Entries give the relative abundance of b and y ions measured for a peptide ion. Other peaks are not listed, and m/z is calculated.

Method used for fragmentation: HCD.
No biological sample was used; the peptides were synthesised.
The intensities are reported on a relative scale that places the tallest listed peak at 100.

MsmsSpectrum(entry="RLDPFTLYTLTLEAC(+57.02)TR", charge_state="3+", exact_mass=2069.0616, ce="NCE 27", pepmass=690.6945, productMz=[175.119, 365.698, 375.184, 385.219, 436.197, 503.771, 507.234, 554.295, 629.341, 636.277, 661.361, 730.388, 749.361, 843.472, 850.409, 963.493, 1006.536, 1064.541, 1107.583, 1220.667, 1227.604], h=[10, 6, 6, 11, 19, 11, 41, 26, 9, 100, 15, 24, 63, 60, 87, 24, 32, 17, 28, 10, 6], assignment=["y1", "b6²⁺", "y6²⁺", "b3", "y3", "b8²⁺", "y4", "b9²⁺", "b5", "y5", "b11²⁺", "b6", "y6", "b7", "y7", "y8", "b8", "y9", "b9", "b10", "y10"])

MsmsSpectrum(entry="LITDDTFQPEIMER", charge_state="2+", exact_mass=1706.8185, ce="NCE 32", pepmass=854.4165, productMz=[175.119, 227.175, 304.162, 435.202, 548.286, 677.329, 774.381, 902.440, 1049.508, 1150.556, 1265.583, 1380.610, 1481.658], h=[22, 23, 6, 16, 13, 5, 100, 33, 32, 24, 23, 19, 54], assignment=["y1", "b2", "y2", "y3", "y4", "y5", "y6", "y7", "y8", "y9", "y10", "y11", "y12"])

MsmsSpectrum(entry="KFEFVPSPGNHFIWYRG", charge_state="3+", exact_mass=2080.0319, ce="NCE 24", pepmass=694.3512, productMz=[581.283, 620.809, 623.809, 651.350, 694.343, 715.852, 765.386, 838.920, 841.436, 903.442, 976.976], h=[1, 2, 3, 3, 100, 8, 1, 2, 1, 2, 3], assignment=["y4", "b11²⁺", "y10²⁺", "b5", "b12²⁺", "y12²⁺", "y13²⁺", "y14²⁺", "y6", "y15²⁺", "y16²⁺"])

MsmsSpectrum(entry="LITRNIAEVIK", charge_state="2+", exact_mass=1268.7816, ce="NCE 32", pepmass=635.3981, productMz=[147.113, 227.175, 260.197, 359.265, 456.269, 505.803, 711.451, 782.488, 911.531, 1010.599, 1043.621, 1123.683], h=[48, 6, 42, 10, 16, 6, 6, 10, 100, 90, 3, 42], assignment=["y1", "b2", "y2", "y3", "b8²⁺", "b9²⁺", "b6", "b7", "b8", "b9", "y9", "b10"])

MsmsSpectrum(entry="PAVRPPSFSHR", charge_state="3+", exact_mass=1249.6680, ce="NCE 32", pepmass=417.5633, productMz=[169.097, 175.119, 261.163, 312.178, 365.685, 399.210, 414.212, 424.267, 492.262, 541.796, 546.278, 577.315, 633.310, 730.363, 827.416, 939.505], h=[6, 18, 2, 2, 1, 4, 8, 2, 5, 30, 4, 100, 4, 4, 21, 1], assignment=["b2", "y1", "b5²⁺", "y2", "y6²⁺", "y3", "y7²⁺", "b4", "y8²⁺", "y9²⁺", "y4", "y10²⁺", "y5", "y6", "y7", "b9"])

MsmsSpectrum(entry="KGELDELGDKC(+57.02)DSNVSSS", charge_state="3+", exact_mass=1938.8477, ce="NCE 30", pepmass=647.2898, productMz=[106.050, 186.124, 193.082, 280.114, 315.166, 393.206, 428.250, 543.277, 623.293, 672.320, 680.806, 724.322, 781.344, 785.404, 813.352, 830.878, 842.425, 874.394, 957.452], h=[20, 5, 53, 16, 5, 3, 7, 15, 7, 39, 17, 18, 100, 24, 5, 48, 7, 17, 19], assignment=["y1", "b2", "y2", "y3", "b3", "b7²⁺", "b4", "b5", "b11²⁺", "b6", "b12²⁺", "b13²⁺", "b14²⁺", "b7", "y15²⁺", "b15²⁺", "b8", "b16²⁺", "b9"])

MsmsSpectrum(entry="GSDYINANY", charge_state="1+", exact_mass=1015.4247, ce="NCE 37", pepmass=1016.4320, productMz=[145.061, 182.081, 260.088, 296.124, 367.161, 423.151, 536.235, 721.315], h=[8, 8, 100, 17, 2, 27, 6, 3], assignment=["b2", "y1", "b3", "y2", "y3", "b4", "b5", "b7"])

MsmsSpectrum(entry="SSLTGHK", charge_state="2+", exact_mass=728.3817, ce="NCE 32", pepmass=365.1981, productMz=[147.113, 175.071, 278.166, 284.172, 321.682, 341.193, 442.241, 555.325, 642.357], h=[27, 38, 8, 31, 8, 34, 100, 55, 22], assignment=["y1", "b2", "y5²⁺", "y2", "y6²⁺", "y3", "y4", "y5", "y6"])